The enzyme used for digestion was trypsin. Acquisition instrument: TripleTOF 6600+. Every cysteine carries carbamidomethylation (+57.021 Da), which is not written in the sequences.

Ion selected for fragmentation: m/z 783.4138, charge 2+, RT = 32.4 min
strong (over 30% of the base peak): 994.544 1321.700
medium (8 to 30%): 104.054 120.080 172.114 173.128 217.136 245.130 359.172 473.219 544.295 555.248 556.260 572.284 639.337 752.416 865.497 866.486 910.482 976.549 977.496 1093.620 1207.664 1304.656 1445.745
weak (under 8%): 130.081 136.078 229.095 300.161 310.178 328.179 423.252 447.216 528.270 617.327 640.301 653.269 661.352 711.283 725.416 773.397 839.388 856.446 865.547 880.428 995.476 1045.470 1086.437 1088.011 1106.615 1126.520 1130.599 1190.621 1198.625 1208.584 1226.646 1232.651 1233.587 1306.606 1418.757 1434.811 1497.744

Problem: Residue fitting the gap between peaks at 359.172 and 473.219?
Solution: The match is asparagine (N): gap 114.047, residue mass 114.043.

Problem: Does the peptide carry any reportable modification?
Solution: No, there is none to report.

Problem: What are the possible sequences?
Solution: MLNNVELLSELYK (confidence 99%)

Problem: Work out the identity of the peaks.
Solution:
y(8) 994.544
y(11) 1321.700
a(2) 217.136
y(5) 639.337
y(9) 1093.620
y(6) 752.416
b(5) 572.284
y(10) 1207.664
b(3) 359.172
b(2) 245.130
b(5)-17 555.248
b(4) 473.219
y(11)-17 1304.656
imm(M) 104.054
y(7) 865.497
b(8)-17 910.482
y(8)-18 976.549
imm(Y) 136.078
internal-NN 229.095
y(2) 310.178
y(3) 423.252
y(11)^2 661.352
y(10)-17 1190.621
y(12) 1434.811

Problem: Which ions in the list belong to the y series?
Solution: y2, y3, y5, y6, y7, y8, y9, y10, y11 and y12.